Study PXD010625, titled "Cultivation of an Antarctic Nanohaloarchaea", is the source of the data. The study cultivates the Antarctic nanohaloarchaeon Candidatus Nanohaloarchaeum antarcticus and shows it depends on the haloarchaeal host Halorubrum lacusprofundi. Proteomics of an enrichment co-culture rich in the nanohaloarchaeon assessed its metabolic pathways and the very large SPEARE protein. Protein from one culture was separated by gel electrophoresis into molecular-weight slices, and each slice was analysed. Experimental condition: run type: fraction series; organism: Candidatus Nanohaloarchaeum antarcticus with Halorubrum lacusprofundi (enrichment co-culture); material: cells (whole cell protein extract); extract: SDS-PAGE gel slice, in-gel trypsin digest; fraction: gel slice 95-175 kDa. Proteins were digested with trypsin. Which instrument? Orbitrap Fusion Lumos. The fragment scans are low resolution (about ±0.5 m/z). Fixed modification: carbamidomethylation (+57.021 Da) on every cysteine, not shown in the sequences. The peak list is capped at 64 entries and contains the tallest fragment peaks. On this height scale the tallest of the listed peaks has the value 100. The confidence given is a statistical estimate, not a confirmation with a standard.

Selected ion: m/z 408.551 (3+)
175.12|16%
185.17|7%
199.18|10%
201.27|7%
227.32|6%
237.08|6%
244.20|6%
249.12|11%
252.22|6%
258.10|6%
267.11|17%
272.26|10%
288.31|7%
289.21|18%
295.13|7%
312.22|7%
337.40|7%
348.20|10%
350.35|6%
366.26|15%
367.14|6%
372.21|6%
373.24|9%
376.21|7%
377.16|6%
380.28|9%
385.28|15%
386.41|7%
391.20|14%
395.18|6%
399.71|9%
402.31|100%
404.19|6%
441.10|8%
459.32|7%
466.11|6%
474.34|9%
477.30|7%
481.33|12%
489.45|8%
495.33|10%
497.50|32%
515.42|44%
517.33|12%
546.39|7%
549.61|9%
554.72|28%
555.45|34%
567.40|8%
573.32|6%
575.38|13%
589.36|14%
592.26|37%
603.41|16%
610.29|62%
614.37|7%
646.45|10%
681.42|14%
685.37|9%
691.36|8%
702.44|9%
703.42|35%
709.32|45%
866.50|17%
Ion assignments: {"y3": 402.31, "b5": 610.29, "b6": 709.32, "y4": 515.42, "b5-H2O": 592.26, "y2": 289.21, "b2": 267.11, "y1": 175.12, "y3-NH3": 385.28, "b3": 366.26, "b2-H2O": 249.12, "b3-H2O": 348.20, "b4": 495.33, "y2-NH3": 272.26, "b6-H2O": 691.36, "y5": 614.37, "b8-H2O²⁺": 459.32, "b4-H2O": 477.30}
Proposed sequence: EHVEDVILNR
Reliability: very strong
Molecular formula: C52H86N16O18; Bonds covered: 8 of 9; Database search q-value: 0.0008; Order not fixed by the main ion series: E1-H2